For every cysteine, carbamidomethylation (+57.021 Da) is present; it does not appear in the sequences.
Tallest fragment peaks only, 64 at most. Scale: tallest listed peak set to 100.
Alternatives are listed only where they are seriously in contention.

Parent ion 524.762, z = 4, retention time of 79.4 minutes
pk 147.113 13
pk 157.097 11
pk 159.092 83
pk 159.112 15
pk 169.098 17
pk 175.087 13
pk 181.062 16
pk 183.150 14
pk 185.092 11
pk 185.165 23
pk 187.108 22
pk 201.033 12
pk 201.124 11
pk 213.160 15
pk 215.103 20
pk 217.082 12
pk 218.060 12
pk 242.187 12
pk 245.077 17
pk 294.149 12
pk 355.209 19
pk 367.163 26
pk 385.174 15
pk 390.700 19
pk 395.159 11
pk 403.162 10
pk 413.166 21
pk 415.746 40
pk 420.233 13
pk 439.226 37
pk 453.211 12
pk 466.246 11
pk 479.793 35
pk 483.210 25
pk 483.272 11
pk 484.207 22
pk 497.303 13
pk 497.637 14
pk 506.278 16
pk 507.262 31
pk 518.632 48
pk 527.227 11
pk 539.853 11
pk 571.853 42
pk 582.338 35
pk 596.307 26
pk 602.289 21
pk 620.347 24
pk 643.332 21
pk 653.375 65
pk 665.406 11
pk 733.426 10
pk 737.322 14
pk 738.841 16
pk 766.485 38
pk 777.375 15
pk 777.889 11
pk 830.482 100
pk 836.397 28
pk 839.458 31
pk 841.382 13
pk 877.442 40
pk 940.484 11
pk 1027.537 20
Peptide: VDEAKPNWESTWAVQHAK [very strong]
Chemical formula: C94H138N26O29
Explained intensity: 27%
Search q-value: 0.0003
Measured neutral mass: 2095.019 Da
Stretches of unproven order: V1-D2, E3-K5, P6-E9, S10-T11, H16-A17
What each peak is: 147.113 (y1) | 355.209 (y3) | 483.272 (y4) | 582.338 (y5) | 653.375 (y6) | 839.458 (y7) | 420.233 (y7^2) | 1027.537 (y9) | 777.375 (y13^2) | 215.103 (b2) | 201.124 (y2-NH3) | 466.246 (y4-NH3) | 187.108 (a2) | 403.162 (internal-WES) | 527.227 (internal-PNWE) | 159.092 (imm. W)

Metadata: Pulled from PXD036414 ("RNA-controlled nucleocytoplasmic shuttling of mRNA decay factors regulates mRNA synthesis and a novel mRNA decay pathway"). The analysed material came from Saccharomyces cerevisiae. Sample conditions: treatment: anti-FLAG pull-down (bait Xrn1-FLAG); extract: SDS-PAGE in-gel tryptic digest. Proteolysis was carried out with trypsin. Acquisition: HCD on Q Exactive.